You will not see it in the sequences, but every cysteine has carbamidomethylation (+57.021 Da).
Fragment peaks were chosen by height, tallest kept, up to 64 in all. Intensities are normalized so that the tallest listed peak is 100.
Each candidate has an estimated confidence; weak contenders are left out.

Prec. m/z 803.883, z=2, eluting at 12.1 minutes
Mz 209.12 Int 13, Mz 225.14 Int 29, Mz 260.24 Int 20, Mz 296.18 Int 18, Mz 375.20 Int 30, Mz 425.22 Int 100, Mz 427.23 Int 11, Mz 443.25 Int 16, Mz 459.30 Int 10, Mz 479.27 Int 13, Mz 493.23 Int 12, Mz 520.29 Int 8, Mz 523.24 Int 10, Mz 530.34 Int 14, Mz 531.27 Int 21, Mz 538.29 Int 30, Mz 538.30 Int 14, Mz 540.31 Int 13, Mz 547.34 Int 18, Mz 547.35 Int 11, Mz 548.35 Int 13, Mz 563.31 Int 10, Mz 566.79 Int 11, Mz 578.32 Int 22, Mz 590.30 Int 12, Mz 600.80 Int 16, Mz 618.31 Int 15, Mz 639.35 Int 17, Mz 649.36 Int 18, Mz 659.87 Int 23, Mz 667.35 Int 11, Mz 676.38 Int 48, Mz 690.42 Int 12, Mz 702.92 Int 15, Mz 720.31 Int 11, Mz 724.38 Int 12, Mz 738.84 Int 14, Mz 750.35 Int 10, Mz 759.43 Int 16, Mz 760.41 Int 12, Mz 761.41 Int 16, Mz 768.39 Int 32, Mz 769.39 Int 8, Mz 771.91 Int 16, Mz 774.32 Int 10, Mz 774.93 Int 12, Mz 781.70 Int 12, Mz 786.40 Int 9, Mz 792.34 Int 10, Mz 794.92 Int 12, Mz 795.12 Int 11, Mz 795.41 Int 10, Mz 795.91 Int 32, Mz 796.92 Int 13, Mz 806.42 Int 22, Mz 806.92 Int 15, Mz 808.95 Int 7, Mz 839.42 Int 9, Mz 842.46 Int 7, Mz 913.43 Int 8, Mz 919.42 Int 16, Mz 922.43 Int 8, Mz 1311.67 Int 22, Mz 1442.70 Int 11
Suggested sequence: SHAELETYEAESLK
Estimated confidence: 99%
Monoisotopic mass: 1605.7522 Da; Matched intensity: 44%; Cleavages seen: 9 of 13; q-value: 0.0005; Species: Saccharomyces cerevisiae; Neutral mass: 1605.751 Da; Residues the ladder does not order: S1-H2, A10-S12, L13-K14
Identified fragments: 225.14: b2; 260.24: y2; 296.18: b3; 425.22: b4; 459.30: y4-NH3; 520.29: b5-H2O; 530.34: y5-NH3; 538.29: b5; 547.34: y5; 639.35: a6; 649.36: b6-H2O; 667.35: b6; 676.38: y6; 750.35: b7-H2O; 768.39: b7; 769.39: b7 iso1; 794.92: precursor-H2O++; 839.42: y7; 913.43: b8-H2O; 922.43: y8-H2O; 1311.67: y11; 1442.70: b13-H2O

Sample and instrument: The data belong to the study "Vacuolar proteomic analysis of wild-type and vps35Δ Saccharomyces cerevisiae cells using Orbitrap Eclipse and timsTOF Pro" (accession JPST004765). Sample origin: Saccharomyces cerevisiae. Sample conditions: strain: BY4741; material: isolated vacuoles; genotype: vps35 deletion; time: stationary phase. For digestion, trypsin was used. Low-resolution MS/MS; allow 0.5 m/z on fragment masses.